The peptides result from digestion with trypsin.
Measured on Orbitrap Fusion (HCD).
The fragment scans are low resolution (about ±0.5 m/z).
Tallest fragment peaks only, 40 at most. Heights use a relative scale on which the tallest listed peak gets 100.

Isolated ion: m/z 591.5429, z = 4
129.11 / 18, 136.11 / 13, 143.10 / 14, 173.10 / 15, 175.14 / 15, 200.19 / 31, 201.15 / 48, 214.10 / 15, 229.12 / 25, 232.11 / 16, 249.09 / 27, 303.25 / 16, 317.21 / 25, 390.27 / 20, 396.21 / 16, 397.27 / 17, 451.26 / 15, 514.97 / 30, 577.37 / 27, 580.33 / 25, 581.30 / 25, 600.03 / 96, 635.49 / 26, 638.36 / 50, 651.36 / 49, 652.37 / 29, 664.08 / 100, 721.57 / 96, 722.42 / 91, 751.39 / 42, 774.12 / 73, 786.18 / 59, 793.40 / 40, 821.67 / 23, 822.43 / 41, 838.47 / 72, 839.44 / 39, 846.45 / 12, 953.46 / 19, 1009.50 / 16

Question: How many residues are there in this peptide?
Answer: A total of 22 residues.

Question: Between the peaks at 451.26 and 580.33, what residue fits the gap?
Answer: They sit 129.07 apart, and that matches glutamate (E) (residue mass 129.04).

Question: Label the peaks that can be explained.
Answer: 129.11 (a1) | 175.14 (y1) | 214.10 (y2-H2O) | 232.11 (y2) | 390.27 (y4) | 397.27 (b7++) | 451.26 (b3) | 514.97 (y9++) | 580.33 (b4) | 600.03 (y11++) | 635.49 (y12++) | 638.36 (y19+++) | 651.36 (b5) | 664.08 (y13++) | 721.57 (y14++) | 786.18 (y15++) | 793.40 (b7) | 821.67 (y16++) | 1009.50 (a9)

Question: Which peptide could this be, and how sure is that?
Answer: RFFEAAAEDGAGLQRQPETGGR
Est. probability: 0.99

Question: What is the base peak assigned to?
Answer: m/z 664.08 represents y13++, namely the last 13 residues (GAGLQRQPETGGR), charge 2+.